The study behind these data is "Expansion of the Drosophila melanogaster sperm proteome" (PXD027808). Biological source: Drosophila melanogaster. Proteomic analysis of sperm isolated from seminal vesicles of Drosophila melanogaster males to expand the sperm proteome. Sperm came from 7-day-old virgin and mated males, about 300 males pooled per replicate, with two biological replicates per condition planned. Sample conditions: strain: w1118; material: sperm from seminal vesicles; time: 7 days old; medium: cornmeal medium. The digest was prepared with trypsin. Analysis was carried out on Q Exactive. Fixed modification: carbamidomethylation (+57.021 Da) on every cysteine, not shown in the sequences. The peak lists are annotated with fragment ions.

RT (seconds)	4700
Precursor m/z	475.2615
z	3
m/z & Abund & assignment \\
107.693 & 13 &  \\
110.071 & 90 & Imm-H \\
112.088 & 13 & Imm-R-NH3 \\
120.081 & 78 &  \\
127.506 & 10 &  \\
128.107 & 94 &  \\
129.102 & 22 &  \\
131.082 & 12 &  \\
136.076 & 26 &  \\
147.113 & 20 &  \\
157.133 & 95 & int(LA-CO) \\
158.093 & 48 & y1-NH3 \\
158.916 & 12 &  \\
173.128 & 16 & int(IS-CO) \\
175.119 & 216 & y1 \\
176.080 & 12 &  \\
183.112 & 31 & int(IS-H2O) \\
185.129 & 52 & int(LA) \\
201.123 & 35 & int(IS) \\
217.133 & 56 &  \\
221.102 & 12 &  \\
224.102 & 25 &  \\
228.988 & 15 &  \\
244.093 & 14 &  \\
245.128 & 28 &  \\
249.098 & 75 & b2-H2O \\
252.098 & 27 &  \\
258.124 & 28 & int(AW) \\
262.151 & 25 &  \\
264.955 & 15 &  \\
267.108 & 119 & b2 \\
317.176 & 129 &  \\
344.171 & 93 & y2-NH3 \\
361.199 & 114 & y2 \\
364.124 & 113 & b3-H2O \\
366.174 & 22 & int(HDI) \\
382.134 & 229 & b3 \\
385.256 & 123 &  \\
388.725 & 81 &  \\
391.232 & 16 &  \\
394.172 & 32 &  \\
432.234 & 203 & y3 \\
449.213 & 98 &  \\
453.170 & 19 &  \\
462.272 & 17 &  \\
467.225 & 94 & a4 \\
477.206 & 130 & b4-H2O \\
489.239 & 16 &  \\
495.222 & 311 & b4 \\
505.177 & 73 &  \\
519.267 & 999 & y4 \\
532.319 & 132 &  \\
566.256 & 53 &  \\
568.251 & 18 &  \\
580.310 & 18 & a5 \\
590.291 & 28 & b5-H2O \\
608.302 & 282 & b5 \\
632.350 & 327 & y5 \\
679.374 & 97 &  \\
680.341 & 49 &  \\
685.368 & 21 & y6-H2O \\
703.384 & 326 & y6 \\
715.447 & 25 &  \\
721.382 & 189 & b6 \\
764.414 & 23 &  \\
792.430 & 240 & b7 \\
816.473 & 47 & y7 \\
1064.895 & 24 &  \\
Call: EHDIILAISAWR (99%)
Mods: none | Elemental formula: C65H102N18O18 | Theoretical neutral mass: 1422.7619 Da | Precursor mass error: +0.5 ppm | From protein: Choline/carnitine acyltransferase domain-containing protein (Dmel\CG5265, Q9VEM4) | Location: 590-601 | Species: Drosophila melanogaster